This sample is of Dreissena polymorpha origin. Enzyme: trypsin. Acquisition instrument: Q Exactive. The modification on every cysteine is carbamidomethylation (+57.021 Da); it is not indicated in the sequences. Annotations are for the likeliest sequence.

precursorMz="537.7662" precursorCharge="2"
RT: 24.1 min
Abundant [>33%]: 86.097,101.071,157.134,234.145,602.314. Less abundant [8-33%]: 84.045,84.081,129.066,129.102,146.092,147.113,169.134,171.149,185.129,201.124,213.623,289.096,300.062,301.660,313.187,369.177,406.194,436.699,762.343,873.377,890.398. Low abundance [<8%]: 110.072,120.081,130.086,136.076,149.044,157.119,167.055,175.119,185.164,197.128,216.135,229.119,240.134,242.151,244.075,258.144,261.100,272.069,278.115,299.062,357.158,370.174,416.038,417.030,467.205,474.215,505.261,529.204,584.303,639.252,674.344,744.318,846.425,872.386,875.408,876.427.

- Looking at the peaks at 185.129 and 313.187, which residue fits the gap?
  The separation is 128.058, consistent with glutamine (Q) at residue mass 128.059.

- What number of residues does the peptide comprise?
  Number of residues: 10.

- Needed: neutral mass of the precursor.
  1073.518 Da, the result of (m/z minus 1.00728) times 2.

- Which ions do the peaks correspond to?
  147.113: y1
234.145: y2
406.194: y4
505.261: y5
602.314: y6
301.660: y6²⁺
762.343: y7
890.398: y8
185.129: b2
313.187: b3
129.102: y1-H2O
130.086: y1-NH3
216.135: y2-H2O
584.303: y6-H2O
872.386: y8-H2O
873.377: y8-NH3
436.699: y8-H2O²⁺
157.134: a2
169.134: int(PV-CO)
197.128: int(PV)
242.151: int(IQ)
261.100: int(QC-CO)
289.096: int(QC)
357.158: int(CPV)
369.177: int(PVGD)
84.045: Imm-Q-NH3
84.081: Imm-K-NH3
86.097: Imm-L/I
101.071: Imm-Q

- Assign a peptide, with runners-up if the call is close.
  {"AIQCPVGDSK": 0.99}

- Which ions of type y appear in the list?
  y1, y2, y4, y5, y6, y7 and y8.

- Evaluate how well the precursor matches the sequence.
  The m/z calculates to 537.7660, so the error is +0.3 ppm.